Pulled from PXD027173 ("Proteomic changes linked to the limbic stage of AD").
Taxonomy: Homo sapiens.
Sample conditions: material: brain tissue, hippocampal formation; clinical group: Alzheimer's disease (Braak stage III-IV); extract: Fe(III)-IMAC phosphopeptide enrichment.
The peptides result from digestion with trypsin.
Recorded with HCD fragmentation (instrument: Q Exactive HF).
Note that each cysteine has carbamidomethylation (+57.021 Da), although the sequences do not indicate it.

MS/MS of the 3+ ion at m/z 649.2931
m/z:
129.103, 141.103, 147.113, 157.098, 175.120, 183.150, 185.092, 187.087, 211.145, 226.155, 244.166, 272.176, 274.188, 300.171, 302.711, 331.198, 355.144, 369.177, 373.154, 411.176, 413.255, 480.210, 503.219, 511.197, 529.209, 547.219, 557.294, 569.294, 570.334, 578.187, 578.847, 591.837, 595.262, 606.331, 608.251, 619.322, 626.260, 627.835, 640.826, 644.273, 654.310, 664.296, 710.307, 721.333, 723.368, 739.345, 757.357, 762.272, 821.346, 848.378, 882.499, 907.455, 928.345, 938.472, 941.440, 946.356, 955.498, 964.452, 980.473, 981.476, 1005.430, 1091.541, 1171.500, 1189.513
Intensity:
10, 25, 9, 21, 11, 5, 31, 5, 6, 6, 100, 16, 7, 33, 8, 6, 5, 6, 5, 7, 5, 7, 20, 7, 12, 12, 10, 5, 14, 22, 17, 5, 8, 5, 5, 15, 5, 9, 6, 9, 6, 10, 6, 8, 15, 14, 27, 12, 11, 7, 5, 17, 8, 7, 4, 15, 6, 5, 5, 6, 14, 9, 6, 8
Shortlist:
  MGPSSSPIPSPSPS[+79.9663]PTDPK - 0.98
Modifications: phosphorylation on S14; Formula: C80H129N20O32PS; Calculated monoisotopic mass: 1944.8540 Da; Mass error: +1.8 ppm; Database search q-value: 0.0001; Protein's organism: Homo sapiens; Neutral mass: 1944.857 Da; Residues whose order the peaks leave open: M1-S4, P9-S10, P11-S12, P13-S14, P15-D17
Labelled peaks:
244.166 y2
185.092 internal-PS
757.357 b8
578.187 internal-PS[+79.9663]PTD
157.098 internal-PS-CO
503.219 y9++
907.455 y9-H3PO4
723.368 y7-H3PO4
1005.430 y9
739.345 b8-H2O
547.219 b6
529.209 b6-H2O
821.346 y7
557.294 y5
129.103 y1-H2O
1091.541 y11-H3PO4
644.273 b7
147.113 y1
595.262 y11++
1189.513 y11
411.176 y7++
1171.500 y11-H2O
226.155 y2-H2O
369.177 internal-PSPS
211.145 internal-PI
355.144 b4-H2O
183.150 internal-PI-CO
569.294 internal-PSSSPI
373.154 b4
626.260 b7-H2O
941.440 b10